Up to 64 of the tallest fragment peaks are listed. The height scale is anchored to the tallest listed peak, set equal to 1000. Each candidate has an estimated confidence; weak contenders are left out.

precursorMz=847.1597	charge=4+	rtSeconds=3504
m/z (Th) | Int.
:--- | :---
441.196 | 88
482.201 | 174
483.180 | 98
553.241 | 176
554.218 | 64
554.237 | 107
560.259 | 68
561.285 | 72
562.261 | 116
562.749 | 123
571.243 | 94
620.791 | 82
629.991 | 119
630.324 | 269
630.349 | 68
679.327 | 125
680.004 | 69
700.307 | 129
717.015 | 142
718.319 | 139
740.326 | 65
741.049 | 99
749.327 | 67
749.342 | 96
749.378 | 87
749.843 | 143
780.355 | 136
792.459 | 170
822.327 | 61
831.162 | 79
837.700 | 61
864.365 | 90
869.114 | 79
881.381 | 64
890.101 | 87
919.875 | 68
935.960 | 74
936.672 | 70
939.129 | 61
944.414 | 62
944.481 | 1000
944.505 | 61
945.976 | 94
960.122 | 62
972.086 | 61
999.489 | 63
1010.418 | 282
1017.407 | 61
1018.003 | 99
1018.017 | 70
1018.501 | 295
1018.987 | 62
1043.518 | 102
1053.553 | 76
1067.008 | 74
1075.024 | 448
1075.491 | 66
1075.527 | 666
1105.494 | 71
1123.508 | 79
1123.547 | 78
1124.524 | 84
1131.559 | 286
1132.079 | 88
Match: EQQNAFYEILNM[Oxidation]PN[Deamidated]LNEEQRNGFIQSLK via the M+1 peak
ID confidence: strong, 85%
Mods: oxidation on M12 and deamidation on N14
Monoisotopic mass: 3383.6092 Da
Matched intensity: 60%
Backbone bonds with an ion: 9 of 27
Species: Staphylococcus aureus
Neutral mass: 3384.610 Da (M+1 peak)
Assignments: {"y7": 792.46, "y16^2": 944.48, "y16^3": 629.99, "y17^2": 1018.00, "y18^2": 1075.02, "y18^3": 717.02, "y19^2": 1131.56, "b5": 571.24, "b6": 718.32, "b7": 881.38, "b8": 1010.42, "b9": 1123.51, "y16-NH3^2": 935.96, "b4-H2O": 482.20, "b4-NH3": 483.18, "b5-H2O": 553.24, "b5-NH3": 554.22, "b6-H2O": 700.31, "b7-NH3": 864.37, "b9-H2O": 1105.49, "y16^3 13C": 630.32, "y17^2 13C": 1018.50, "y18^2 13C": 1075.53}

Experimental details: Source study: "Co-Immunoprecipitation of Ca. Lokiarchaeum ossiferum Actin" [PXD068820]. Species: Candidatus Lokiarchaeum ossiferum. Conditions of this sample: material: formaldehyde-crosslinked cell lysate; treatment: IgG beads (control); extract: immunoprecipitation, on-bead digest. Protease for the digest: trypsin. Mass spectrometer used: timsTOF HT.